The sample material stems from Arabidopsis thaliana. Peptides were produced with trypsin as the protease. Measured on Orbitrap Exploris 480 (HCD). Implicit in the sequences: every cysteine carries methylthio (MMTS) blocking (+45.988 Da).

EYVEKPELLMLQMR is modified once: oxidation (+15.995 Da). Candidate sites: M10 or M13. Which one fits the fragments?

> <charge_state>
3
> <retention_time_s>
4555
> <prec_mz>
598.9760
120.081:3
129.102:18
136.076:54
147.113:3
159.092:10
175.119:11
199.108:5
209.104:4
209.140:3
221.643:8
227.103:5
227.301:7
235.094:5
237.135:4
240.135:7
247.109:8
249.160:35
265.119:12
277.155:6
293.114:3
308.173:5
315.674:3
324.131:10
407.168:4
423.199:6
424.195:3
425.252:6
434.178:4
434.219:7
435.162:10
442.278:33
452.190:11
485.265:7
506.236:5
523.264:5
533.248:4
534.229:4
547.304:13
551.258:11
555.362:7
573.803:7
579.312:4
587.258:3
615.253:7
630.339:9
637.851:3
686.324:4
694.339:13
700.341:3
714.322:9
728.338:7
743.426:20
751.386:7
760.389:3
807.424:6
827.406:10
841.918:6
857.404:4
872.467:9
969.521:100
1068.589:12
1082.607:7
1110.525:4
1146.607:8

M10 is the site: EYVEKPELLM(+15.99)LQMR. Evidence: y3 at 434.219 and y4 at 547.304. Fits M10. Does not fit M13.

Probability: 0.99
Interpreted peaks:
- immonium Y, 136.076
- y6-CH4SO, 743.426
- y4, 547.304
- y5, 694.339
- a2, 265.119
- y1, 175.119
- y5-CH4SO, 630.339
- y9, 1146.607
- y3, 434.219
- y9(2+), 573.803
- y9-CH4SO, 1082.607
- y6, 807.424
- b7-H2O, 857.404
- y10(2+), 637.851
- b2, 293.114